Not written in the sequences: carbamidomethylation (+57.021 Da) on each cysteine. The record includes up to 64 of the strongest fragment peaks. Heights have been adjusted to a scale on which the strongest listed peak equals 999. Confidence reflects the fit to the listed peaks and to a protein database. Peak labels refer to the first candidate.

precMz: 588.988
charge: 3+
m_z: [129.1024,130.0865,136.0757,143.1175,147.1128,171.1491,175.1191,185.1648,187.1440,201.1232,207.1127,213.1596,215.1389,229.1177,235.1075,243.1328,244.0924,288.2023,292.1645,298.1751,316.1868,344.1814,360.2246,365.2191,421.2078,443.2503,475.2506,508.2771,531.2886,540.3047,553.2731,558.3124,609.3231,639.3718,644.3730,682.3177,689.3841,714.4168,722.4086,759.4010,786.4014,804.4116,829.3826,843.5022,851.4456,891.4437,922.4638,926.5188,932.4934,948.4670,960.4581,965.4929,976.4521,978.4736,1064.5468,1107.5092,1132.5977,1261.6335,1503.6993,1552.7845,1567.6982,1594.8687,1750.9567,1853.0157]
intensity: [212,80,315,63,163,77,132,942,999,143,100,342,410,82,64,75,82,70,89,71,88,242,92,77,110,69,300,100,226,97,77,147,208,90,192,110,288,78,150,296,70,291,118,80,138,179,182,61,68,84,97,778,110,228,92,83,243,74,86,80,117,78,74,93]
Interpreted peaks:
immonium Y: 136.0757
y1: 175.1191
a2: 185.1648
b2: 213.1596
y2: 288.2023
internal YKE: 421.2078
y4: 531.2886
b10-NH3 2+: 609.3231
y5: 644.3730
y6: 759.4010
b7: 843.5022
y7: 922.4638
y9: 1132.5977
y10: 1261.6335
y12: 1552.7845
Top hit: LVYKEPLYDINELR
Certainty: very high
Intensity explained: 32%
Cleavages seen: 9 of 13
Observed mass: 1763.942 Da
Order taken from the database: L1-V2, Y3-K4, P6-L7, N11-E12

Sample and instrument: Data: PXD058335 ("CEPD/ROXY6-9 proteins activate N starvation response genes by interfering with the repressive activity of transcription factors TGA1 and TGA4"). Source species: Arabidopsis thaliana. Recorded for this sample: strain: Col-0; material: root; treatment: biotin 150 µM, 1 h; extract: streptavidin pull-down of biotinylated proteins. Protein cleavage by trypsin. Instrument = Q Exactive HF. Fragments with a clear isotope pattern were recalculated as singly charged ions.